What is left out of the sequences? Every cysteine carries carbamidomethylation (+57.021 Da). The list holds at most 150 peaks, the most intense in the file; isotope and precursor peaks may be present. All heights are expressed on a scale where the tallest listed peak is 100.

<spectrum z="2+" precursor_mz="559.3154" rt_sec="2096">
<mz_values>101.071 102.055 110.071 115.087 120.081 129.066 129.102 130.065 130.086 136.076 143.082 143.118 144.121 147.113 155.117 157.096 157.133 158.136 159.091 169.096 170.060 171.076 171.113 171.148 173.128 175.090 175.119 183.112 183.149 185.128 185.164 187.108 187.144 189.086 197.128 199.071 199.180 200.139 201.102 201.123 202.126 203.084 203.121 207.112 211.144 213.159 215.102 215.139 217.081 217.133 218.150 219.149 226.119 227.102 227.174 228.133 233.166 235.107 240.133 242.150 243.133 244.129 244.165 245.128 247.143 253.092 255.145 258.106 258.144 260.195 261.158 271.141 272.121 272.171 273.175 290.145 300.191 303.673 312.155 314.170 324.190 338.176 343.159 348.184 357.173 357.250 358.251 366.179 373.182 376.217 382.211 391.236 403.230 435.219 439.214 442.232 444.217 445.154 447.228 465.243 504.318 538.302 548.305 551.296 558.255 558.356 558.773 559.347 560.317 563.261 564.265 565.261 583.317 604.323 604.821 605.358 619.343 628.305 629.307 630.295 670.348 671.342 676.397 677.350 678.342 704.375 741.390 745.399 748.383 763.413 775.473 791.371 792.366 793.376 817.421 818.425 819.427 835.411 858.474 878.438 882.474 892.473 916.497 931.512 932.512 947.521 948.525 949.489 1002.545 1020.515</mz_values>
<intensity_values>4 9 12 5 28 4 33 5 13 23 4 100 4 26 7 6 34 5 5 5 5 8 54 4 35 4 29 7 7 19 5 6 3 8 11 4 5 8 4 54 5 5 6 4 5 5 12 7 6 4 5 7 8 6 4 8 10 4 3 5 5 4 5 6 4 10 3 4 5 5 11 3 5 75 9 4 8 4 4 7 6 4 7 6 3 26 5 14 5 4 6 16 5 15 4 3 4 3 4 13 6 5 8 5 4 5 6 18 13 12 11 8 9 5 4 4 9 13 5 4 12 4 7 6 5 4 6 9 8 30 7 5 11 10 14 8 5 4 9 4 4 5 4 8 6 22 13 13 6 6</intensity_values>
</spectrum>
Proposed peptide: AVGDVATFPLK, probability 0.99
Error: -1.5 ppm
Cleavages seen: 9 of 10
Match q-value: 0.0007
Protein: Monodehydroascorbate reductase 1, peroxisomal (MDAR1, Q9LFA3)
Species: Arabidopsis thaliana
Peptide ends: one end was not made by the enzyme
Ion assignments: 120.081 imm(F), 129.102 y1-H2O, 130.086 y1-NH3, 143.118 a2, 144.121 a2 isotope, 147.113 y1, 171.113 b2, 200.139 a3, 228.133 b3, 260.195 y2, 272.121 internal VGD, 343.159 b4, 357.250 y3, 358.251 y3 isotope, 442.232 b5, 504.318 y4, 605.358 y5, 676.397 y6, 775.473 y7, 947.521 y9, 948.525 y9 isotope

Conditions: The sample derives from Arabidopsis thaliana. Conditions of this sample: material: anthers; time: flower stage 12-15; genotype: QQS overexpression (35S:QQS-Flag); extract: anti-FLAG immunoprecipitation. Protease for the digest: trypsin. Run on LTQ, fragmented with HCD.